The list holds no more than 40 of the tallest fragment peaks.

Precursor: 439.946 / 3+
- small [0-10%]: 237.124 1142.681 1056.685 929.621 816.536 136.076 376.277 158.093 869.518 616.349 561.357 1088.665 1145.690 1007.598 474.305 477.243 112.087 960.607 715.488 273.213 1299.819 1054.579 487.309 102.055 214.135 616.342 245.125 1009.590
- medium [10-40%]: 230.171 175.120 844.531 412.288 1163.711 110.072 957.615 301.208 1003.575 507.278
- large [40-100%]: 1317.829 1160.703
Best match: [+229.1629]-QK[+229.1629]ELVSR
ID confidence: 99%
Modifications: a TMT 6/10/11-plex tag on the N-terminus and a TMT 6/10/11-plex tag on K2 | Monoisotopic mass: 1316.8182 Da | Protein: Aquaporin-3 (AQP3, Q92482) | Residues: 4-10 | Protein's organism: Homo sapiens | Precursor neutral mass: 1316.816 Da | Order taken from the database: none
Identified fragments: E immonium 102.055, R-NH3 immonium 112.087, y1-NH3+ 158.093, y1+ 175.120, intact tag 230.171, y2-NH3+ 245.125, y4+ 474.305, b2+ 715.488, a3+ 816.536, b3+ 844.531, a4+ 929.621, b4+ 957.615, y6+ 960.607, b5+ 1056.685, p+ 1317.829

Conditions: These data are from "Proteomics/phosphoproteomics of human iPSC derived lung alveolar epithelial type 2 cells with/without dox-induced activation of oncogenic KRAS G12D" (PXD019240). Derived from Homo sapiens. The sample: strain: iPSC line with NKX2-1 GFP and SFTPC tdTomato reporters; material: iPSC-derived alveolar epithelial type 2 cells; genotype: doxycycline-inducible KRAS G12D in AAVS1; extract: whole proteome; tmt mix: doxycycline vs vehicle. The peptides result from digestion with trypsin. Instrument | Q Exactive HF-X. Note that fragments of known charge are reported as if singly charged.